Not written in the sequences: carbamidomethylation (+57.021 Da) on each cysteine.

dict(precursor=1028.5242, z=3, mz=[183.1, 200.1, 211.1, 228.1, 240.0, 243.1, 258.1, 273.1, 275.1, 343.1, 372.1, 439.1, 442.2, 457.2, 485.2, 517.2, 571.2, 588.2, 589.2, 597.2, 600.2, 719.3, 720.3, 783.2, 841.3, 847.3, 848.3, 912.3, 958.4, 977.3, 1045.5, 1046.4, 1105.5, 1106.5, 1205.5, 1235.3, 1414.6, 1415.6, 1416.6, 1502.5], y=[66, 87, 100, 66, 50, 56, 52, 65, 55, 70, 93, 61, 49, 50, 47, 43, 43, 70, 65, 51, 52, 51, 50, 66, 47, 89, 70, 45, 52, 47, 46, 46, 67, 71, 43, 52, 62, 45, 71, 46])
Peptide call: SGQVLDSNQGILEQISPLVEEGAMAELQK - fairly confident
Modified residues: none | Formula: C131H219N35O48S | Calculated mass: 3082.5492 Da | Precursor error: +0.5 ppm | Protein match: Chromosome segregation ATPase-like protein (Tery_1351, Q116B0) | Residues: 288-316 | Taxon: Trichodesmium erythraeum | Neutral mass: 3082.551 Da | Residues whose order the peaks leave open: S1-Q3, S7-S16, P17-V19, G22-A23, E26-L27, Q28-K29
Assignments: {"b3": 273.1, "y2": 275.1, "b4": 372.1, "b5": 485.2, "y4": 517.2, "y5": 588.2, "b6": 600.2, "y6": 719.3, "y8": 847.3, "b9-NH3": 912.3, "b20-H2O++": 1045.5, "y10": 1105.5, "y13": 1414.6, "y13 M+1": 1415.6}

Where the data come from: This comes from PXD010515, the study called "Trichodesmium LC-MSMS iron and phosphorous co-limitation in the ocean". The biological material was derived from Trichodesmium erythraeum IMS101. Conditions of this sample: strain: IMS101. Proteolysis: trypsin. The measurements were made on Orbitrap Fusion. Fragments were measured at unit resolution, so match them within 0.5 m/z.